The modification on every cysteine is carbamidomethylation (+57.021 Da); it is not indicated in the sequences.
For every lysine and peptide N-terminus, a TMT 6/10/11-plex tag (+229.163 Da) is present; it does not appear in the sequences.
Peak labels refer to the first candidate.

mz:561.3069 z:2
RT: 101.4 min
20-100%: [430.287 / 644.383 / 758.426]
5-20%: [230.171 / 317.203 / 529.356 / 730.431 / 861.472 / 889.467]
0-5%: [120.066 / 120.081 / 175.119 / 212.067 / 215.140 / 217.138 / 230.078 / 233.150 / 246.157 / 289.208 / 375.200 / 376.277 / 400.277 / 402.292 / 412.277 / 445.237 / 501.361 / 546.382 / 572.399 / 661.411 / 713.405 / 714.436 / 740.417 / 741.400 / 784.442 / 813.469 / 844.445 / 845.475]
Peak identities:
* 120.066 = y(1)
* 233.150 = y(2)
* 317.203 = b(1)
* 430.287 = b(2)
* 529.356 = b(3)
* 644.383 = b(4)
* 758.426 = b(5)
* 889.467 = b(6)
* 215.140 = y(2)-H2O
* 412.277 = b(2)-H2O
* 740.417 = b(5)-H2O
* 741.400 = b(5)-NH3
* 289.208 = a(1)
* 402.292 = a(2)
* 501.361 = a(3)
* 730.431 = a(5)
* 861.472 = a(6)
* 230.078 = int(DN)
* 230.171 = intact tag
Top candidate: SLVDNMIT - firm
Elemental formula: C45[13C]4H85N10[15N]O16S | Theoretical neutral mass: 1120.6001 Da | Matched intensity: 90% | Cleavages seen: 7 of 7 | Measured neutral mass: 1120.599 Da

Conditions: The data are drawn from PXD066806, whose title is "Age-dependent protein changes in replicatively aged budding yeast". Taxon: Saccharomyces cerevisiae. Conditions of this sample: strain: BY4743 (diploid); material: isolated nuclei. Enzyme: trypsin. Analysis was carried out on Q Exactive.